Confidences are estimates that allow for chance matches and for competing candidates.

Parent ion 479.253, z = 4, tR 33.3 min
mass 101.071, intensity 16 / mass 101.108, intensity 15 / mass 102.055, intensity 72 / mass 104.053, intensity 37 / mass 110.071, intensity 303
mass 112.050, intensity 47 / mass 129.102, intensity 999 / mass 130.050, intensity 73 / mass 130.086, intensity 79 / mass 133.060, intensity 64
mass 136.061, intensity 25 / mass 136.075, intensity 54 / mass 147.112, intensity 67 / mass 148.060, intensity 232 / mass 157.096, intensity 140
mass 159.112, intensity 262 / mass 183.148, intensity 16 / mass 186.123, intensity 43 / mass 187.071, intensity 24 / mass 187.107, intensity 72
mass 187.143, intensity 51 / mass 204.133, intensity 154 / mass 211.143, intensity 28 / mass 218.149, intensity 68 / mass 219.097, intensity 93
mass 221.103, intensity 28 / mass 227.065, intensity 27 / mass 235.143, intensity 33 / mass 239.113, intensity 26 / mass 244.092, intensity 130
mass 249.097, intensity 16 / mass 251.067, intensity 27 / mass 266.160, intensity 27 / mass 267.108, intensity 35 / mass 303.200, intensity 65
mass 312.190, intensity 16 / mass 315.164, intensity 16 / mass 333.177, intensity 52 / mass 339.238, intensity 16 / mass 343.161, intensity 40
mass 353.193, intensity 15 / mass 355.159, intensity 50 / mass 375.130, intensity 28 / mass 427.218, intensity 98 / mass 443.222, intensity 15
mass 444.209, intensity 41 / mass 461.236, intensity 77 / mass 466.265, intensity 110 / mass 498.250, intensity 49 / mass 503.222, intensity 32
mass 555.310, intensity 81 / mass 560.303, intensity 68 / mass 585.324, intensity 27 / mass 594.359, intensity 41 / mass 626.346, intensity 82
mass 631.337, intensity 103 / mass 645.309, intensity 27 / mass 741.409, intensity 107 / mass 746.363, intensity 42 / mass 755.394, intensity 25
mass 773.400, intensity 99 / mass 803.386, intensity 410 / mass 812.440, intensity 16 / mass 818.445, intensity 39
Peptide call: KDQMIEHTISHKYVGK
Estimated confidence: high
Modified residues: none
Chemical formula: C84H136N24O25S
Calculated mass: 1912.9829 Da
Cleavages seen: 8 of 15
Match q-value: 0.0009
Protein's organism: Bacillus subtilis
Stretches of unproven order: K1-M4, I5-E6, H7-I9, S10-H11
Identified fragments:
129.102	y1-H2O
110.071	H immonium
204.133	y2
466.265	y4
130.086	y1-NH3
102.055	E immonium
187.107	y2-NH3
147.112	y1
303.200	y3
136.075	Y immonium
355.159	b3-NH3
186.123	y2-H2O
594.359	y5
818.445	y7
104.053	M immonium
503.222	b4
375.130	internal DQM
585.324	y10^2+
101.071	Q immonium
353.193	internal SHK
101.108	a1

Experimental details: This one is from Bacillus subtilis subsp. subtilis str. 168. Sample details: strain: 168 trp+; material: cells (intracellular proteins); extract: Lys-C digest; method: Q Exactive, HCD. Fragmentation type: HCD.